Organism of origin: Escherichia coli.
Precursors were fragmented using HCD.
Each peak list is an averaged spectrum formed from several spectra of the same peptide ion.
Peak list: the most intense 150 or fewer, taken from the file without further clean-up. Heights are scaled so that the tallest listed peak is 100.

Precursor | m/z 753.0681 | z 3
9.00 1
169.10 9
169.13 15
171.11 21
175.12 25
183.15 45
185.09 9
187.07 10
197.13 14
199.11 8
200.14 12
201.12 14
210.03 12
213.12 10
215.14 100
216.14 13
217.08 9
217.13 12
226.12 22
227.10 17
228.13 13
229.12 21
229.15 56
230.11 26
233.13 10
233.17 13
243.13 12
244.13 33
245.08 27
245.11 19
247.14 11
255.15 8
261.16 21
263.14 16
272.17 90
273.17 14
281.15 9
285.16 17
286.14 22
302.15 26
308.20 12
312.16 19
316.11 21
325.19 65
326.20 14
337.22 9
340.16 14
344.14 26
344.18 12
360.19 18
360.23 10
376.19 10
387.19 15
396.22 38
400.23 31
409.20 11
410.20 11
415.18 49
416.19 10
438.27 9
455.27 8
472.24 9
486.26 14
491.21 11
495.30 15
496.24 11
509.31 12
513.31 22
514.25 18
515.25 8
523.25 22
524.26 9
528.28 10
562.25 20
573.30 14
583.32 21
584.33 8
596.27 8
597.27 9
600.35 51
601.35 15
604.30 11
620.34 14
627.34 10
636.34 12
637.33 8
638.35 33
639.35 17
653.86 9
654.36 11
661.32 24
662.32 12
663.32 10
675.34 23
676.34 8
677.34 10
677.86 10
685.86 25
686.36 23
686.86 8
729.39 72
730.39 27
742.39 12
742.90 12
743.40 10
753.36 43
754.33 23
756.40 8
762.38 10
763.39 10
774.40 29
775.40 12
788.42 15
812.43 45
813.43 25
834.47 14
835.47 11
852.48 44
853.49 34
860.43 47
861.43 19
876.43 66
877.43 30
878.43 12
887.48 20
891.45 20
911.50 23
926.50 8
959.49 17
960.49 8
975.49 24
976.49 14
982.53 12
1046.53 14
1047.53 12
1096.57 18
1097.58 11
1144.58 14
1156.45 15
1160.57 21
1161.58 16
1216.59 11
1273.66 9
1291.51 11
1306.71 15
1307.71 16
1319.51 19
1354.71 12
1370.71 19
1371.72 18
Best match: VADEVFILPLNAVM[+15.9949]ESLQPR
Confidence: 99%
Bonds covered: 18 of 19; Species: Escherichia coli
Assignments: y_2 = 272.17, y_6 = 729.39, y_7 = 876.43, internal PLN = 325.19, y_5 = 600.35, b_4 = 415.18, y_7-CH4SO = 812.43, internal PLNA = 396.22, y_3 = 400.23, y_7 isotope = 877.43, b_7 = 774.40, y_6 isotope = 730.39, internal DEV = 344.14, y_12++ = 685.86, y_1 = 175.12, y_7-CH4SO isotope = 813.43, b_6 = 661.32, y_8 = 975.49, y_12++ isotope = 686.36, y_8-CH4SO = 911.50, b_3 = 286.14, y_4 = 513.31, y_5-NH3 = 583.32, internal ADE = 316.11, y_10 = 1160.57, b_2 = 171.11, b_8 = 887.48, y_12 = 1370.71, b_5 = 514.25, y_10-CH4SO = 1096.57, y_12 isotope = 1371.72, internal NAV = 285.16, y_10 isotope = 1161.58, y_12-CH4SO isotope = 1307.71, y_12-CH4SO = 1306.71, a_4 = 387.19, y_5 isotope = 601.35, y_4-H2O = 495.30, y_9 = 1046.53, y_2 isotope = 273.17, y_8 isotope = 976.49, a_5 = 486.26, b_7 isotope = 775.40, y_7 2nd isotope = 878.43, y_9 isotope = 1047.53, y_13++ isotope = 742.90, y_13++ = 742.39, b_6 isotope = 662.32, y_9-CH4SO = 982.53, y_12-CH4SO++ isotope = 654.36, internal DEVF = 491.21, b_5-H2O = 496.24, y_10-CH4SO isotope = 1097.58, y_12-NH3++ = 677.34, b_6 2nd isotope = 663.32, y_13++ 2nd isotope = 743.40, internal VFI = 360.23, b_4 isotope = 416.19, internal EVF = 376.19, y_12-CH4SO++ = 653.86, y_11 = 1273.66, internal LPLN = 438.27, y_2-NH3 = 255.15, y_5-NH3 isotope = 584.33, b_5 isotope = 515.25, y_12++ 2nd isotope = 686.86, y_11++ = 637.33